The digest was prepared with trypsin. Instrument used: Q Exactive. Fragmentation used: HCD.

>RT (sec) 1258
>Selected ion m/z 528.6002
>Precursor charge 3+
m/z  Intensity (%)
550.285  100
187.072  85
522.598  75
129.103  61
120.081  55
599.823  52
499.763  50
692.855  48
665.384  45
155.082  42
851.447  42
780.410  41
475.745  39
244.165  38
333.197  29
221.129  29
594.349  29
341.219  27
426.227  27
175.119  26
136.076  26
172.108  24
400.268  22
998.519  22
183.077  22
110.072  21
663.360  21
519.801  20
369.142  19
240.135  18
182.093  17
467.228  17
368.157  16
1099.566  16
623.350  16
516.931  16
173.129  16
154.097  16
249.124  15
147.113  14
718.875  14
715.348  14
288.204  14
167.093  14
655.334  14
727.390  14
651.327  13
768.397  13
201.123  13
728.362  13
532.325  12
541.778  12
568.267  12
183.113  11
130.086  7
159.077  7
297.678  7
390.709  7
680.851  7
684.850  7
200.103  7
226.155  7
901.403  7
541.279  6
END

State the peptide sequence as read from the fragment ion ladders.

The precursor ion (m/z 528.6002, charge 3+) has a neutral mass of 1582.779 Da.

From a start of water plus a proton (19.018), the y ions read from the C-terminal end:
y1 147.113: +128.095 = K
y2 244.165: +97.052 = P
y3 400.268: +156.103 = R
y4 594.349: +194.081 = H(+57.02)
y5 665.384: +71.035 = A
y6 780.410: +115.026 = D
y7 851.447: +71.037 = A
y8 998.519: +147.072 = F
y9 1099.566: +101.047 = T
End of the y ladder to MH+: 484.22 = a stretch of undetermined residues

From these steps alone: {484.22}TFADAH[Carbamidomethyl]RPK.

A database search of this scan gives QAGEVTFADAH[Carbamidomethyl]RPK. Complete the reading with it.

- QAGEV: calculated 484.228, observed 484.22
Whole peptide: calculated 1582.785 Da, measured 1582.779.

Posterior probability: 90%
Ions assigned:
* 147.11 = y1
* 244.17 = y2
* 400.27 = y3
* 594.35 = y4
* 297.68 = y4(2+)
* 665.38 = y5
* 333.20 = y5(2+)
* 780.41 = y6
* 390.71 = y6(2+)
* 851.45 = y7
* 426.23 = y7(2+)
* 998.52 = y8
* 499.76 = y8(2+)
* 1099.57 = y9
* 550.29 = y9(2+)
* 599.82 = y10(2+)
* 692.86 = y12(2+)
* 200.10 = b2
* 129.10 = y1-H2O
* 130.09 = y1-NH3
* 226.16 = y2-H2O
* 541.28 = y9-H2O(2+)
* 541.78 = y9-NH3(2+)
* 655.33 = y11-H2O(2+)
* 182.09 = b2-H2O
* 183.08 = b2-NH3
* 368.16 = b4-H2O
* 369.14 = b4-NH3
* 467.23 = b5-H2O
* 568.27 = b6-H2O
* 715.35 = b7-H2O
* 901.40 = b9-H2O
* 172.11 = a2
* 522.60 = precursor-H2O(3+)
* 159.08 = int GE-CO
* 173.13 = int VT-CO
* 183.11 = int VT-H2O
* 187.07 = int GE
* 201.12 = int VT
* 221.13 = int TF-CO
* 249.12 = int TF
* 110.07 = imm. H
* 120.08 = imm. F